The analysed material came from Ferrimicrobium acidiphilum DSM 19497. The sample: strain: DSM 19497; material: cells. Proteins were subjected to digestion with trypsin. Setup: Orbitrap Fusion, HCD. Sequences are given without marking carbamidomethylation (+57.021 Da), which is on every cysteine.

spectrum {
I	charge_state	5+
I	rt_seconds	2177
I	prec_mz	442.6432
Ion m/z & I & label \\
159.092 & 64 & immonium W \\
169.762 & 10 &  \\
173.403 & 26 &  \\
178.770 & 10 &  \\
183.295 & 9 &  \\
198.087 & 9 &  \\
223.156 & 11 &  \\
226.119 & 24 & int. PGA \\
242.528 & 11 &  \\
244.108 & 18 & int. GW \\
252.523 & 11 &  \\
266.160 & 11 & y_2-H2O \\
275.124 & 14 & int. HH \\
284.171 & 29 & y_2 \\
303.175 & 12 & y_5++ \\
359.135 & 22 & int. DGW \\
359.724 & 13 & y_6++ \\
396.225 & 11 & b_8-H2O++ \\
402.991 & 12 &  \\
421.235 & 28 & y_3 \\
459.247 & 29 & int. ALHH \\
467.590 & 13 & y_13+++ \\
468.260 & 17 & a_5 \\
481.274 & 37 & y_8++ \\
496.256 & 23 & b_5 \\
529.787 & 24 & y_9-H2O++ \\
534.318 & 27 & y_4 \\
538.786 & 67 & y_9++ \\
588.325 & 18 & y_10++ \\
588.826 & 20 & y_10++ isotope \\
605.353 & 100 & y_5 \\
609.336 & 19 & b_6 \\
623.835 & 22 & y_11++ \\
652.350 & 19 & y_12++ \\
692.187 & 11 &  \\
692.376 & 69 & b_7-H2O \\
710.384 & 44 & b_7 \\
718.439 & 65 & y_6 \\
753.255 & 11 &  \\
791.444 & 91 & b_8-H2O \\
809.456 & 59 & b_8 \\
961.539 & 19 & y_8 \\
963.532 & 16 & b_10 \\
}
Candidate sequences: {"SSLHALTVPGAVDGWLALHHK": "very strong, 99%"}
Modifications: none | Formula: C101H157N29O27 | Calculated mass: 2208.1804 Da | Share of listed intensity explained: 89% | Protein match: Putative gamma-glutamyltransferase YwrD (ywrD, A0A0D8FZ09) | Residues: 111-131 | Species: Ferrimicrobium acidiphilum | Measured neutral mass: 2208.180 Da | Order not shown by the fragments: S1-A5, G14-W15, H20-K21